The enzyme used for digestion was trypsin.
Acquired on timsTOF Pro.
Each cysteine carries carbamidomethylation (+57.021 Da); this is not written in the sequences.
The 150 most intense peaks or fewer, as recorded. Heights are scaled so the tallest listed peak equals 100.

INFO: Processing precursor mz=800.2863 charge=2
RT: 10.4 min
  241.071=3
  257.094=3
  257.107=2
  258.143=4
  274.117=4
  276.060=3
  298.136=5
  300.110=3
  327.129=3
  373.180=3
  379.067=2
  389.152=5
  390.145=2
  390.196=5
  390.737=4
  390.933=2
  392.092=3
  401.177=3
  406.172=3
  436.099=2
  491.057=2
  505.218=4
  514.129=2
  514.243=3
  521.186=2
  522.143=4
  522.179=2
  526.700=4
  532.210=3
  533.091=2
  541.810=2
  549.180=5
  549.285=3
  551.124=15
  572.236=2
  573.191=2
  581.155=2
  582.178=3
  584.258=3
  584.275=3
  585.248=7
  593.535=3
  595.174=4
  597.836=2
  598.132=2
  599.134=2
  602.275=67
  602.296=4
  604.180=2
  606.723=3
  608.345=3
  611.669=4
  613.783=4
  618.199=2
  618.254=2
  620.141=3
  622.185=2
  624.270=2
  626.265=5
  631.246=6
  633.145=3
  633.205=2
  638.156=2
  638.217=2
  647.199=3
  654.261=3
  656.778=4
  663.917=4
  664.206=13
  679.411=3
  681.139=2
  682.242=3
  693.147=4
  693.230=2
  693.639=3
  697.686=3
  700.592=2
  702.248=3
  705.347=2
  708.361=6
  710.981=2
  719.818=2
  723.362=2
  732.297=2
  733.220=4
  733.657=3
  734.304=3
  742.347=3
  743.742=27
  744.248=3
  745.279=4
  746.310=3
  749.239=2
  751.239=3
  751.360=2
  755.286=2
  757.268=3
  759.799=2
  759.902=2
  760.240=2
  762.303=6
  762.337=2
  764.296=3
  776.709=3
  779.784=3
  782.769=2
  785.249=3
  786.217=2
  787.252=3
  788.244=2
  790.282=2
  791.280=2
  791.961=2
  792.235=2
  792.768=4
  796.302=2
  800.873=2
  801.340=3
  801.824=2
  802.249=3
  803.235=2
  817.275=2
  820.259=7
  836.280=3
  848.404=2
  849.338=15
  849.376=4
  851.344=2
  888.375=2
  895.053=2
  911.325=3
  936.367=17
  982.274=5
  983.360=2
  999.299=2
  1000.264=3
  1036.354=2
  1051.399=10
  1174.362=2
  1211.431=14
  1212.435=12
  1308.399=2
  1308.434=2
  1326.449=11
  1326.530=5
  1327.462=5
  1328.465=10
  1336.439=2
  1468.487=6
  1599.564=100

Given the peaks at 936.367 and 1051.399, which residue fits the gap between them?
The spacing of 115.032 matches aspartate (D), whose residue mass is 115.027.

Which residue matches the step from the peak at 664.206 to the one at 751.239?
Gap 87.033: serine (S), residue mass 87.032.

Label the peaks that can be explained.
y2-H2O+ = 258.143, b2+ = 274.117, int PDN = 327.129, b3+ = 389.152, y3+ = 390.196, y4+ = 505.218, a4+ = 521.186, b4+ = 549.180, int CDCD = 551.124, y5-H2O+ = 584.275, y5-NH3+ = 585.248, y5+ = 602.275, b5+ = 664.206, b6-H2O+ = 733.220, y12++ = 743.742, y12++ isotope = 744.248, y6-NH3+ = 745.279, b6+ = 751.239, y6+ = 762.303, b7-H2O+ = 820.259, y7+ = 849.338, y8+ = 936.367, y9+ = 1051.399, y10+ = 1211.431, y10+ isotope = 1212.435, y11-H2O+ = 1308.434, y11+ = 1326.449, y11+ isotope = 1327.462, y12-H2O+ = 1468.487, p+ = 1599.564

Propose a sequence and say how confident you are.
LCDCDSSCPDNEK [confident, 99%]

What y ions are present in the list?
y3, y4, y5, y6, y7, y8, y9, y10, y11 and y12.